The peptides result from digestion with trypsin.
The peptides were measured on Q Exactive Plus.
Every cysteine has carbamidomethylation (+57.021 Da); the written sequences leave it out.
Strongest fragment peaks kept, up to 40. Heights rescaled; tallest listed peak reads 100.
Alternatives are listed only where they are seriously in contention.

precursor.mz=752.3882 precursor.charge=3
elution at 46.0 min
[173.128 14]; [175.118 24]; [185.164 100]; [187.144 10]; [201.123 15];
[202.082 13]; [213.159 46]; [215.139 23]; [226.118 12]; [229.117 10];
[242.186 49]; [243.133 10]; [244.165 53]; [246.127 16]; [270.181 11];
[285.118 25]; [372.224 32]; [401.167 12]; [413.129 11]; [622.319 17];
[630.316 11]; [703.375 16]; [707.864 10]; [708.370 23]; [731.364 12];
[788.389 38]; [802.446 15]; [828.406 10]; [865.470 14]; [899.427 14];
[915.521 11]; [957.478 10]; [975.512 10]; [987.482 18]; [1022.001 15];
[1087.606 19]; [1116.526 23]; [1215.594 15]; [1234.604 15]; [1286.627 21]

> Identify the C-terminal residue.
Residue: lysine (K).

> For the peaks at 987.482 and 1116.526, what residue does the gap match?
For a gap of 129.044, the match is glutamate (E), with residue mass 129.043.

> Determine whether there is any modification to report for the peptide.
No reportable modification.

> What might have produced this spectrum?
VLEGEDVVKAVEAQGTNSGQPK (very strong)

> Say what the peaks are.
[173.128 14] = unknown; [175.118 24] = unknown; [185.164 100] = a2; [187.144 10] = unknown; [201.123 15] = internal-VE-CO;
[202.082 13] = internal-NS; [213.159 46] = b2; [215.139 23] = internal-LE-CO; [226.118 12] = internal-QP; [229.117 10] = internal-VE;
[242.186 49] = unknown; [243.133 10] = internal-LE; [244.165 53] = y2; [246.127 16] = unknown; [270.181 11] = unknown;
[285.118 25] = unknown; [372.224 32] = y3; [401.167 12] = internal-GEDV; [413.129 11] = unknown; [622.319 17] = unknown;
[630.316 11] = y6; [703.375 16] = unknown; [707.864 10] = y14 2+; [708.370 23] = unknown; [731.364 12] = y7;
[788.389 38] = y8; [802.446 15] = unknown; [828.406 10] = unknown; [865.470 14] = unknown; [899.427 14] = y9-NH3;
[915.521 11] = unknown; [957.478 10] = y19 2+; [975.512 10] = unknown; [987.482 18] = y10; [1022.001 15] = y20 2+;
[1087.606 19] = unknown; [1116.526 23] = y11; [1215.594 15] = y12; [1234.604 15] = unknown; [1286.627 21] = y13

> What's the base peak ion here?
The ion at m/z 185.164 is a2, corresponding to the first 2 residues (VL), charge 1+, minus CO.

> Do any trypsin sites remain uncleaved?
Missed cleavages: 1; C-terminal to K9.

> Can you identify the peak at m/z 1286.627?
For m/z 1286.627, the assignment is y13: the last 13 residues (AVEAQGTNSGQPK), charge 1+.